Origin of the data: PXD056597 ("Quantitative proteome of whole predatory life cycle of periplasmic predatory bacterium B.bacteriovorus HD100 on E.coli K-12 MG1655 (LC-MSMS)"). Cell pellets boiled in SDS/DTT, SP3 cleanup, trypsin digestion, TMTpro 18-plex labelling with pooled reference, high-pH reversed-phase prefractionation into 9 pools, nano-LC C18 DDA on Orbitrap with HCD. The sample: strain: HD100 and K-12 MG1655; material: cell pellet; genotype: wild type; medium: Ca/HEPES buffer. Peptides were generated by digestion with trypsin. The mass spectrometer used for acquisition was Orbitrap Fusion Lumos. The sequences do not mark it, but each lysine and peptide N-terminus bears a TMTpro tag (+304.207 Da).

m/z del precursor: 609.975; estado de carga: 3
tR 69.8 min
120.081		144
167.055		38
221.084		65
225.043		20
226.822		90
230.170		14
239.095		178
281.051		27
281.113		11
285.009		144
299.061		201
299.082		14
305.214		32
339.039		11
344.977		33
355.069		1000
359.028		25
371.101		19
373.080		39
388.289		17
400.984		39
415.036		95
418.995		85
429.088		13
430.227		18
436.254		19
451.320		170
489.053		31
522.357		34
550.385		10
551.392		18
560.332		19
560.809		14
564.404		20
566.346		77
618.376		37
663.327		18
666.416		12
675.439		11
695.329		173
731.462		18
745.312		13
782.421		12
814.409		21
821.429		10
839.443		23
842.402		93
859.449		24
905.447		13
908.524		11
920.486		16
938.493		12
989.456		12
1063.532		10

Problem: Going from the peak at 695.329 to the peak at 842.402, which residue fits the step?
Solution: Here the gap is 147.073, a match for phenylalanine (F) with its residue mass of 147.068.

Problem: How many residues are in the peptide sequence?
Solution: Peptide length = 11 residues.

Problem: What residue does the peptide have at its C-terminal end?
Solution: It is lysine (K).

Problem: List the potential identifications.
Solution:
1) MSGDFFGSEDK (0.99)

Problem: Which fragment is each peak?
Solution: b4 at 695.329, y1 at 451.320, immonium F at 120.081, b5 at 842.402, y2 at 566.346, whole tag at 305.214, y5 at 839.443, a5 at 814.409, b1 at 436.254, y4 at 782.421, y5-18 at 821.429